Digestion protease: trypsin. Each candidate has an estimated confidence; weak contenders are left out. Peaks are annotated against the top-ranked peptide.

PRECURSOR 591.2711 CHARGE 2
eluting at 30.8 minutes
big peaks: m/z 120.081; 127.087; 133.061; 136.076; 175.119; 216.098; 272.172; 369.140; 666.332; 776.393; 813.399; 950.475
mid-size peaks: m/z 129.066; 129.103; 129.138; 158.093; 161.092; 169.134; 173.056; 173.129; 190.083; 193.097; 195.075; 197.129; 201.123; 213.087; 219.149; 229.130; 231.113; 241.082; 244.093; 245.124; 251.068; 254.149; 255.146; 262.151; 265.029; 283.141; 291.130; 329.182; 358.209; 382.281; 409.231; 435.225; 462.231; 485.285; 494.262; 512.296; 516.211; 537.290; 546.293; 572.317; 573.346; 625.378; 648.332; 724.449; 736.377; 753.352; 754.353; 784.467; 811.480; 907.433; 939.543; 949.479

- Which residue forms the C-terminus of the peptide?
  R = arginine.

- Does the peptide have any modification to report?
  Yes. To report: cyclisation to pyroglutamate on the N-terminus.

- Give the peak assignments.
  175.12 y1; 272.17 y2; 409.23 y3; 537.29 y4; 666.33 y5; 813.40 y6; 241.08 b2; 369.14 b3; 516.21 b4; 158.09 y1-17; 255.15 y2-17; 462.23 y7-18^2; 213.09 a2; 120.08 imm F

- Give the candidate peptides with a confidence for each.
  [Gln->pyro-Glu]-QEQFEQHPR (confidence 99%)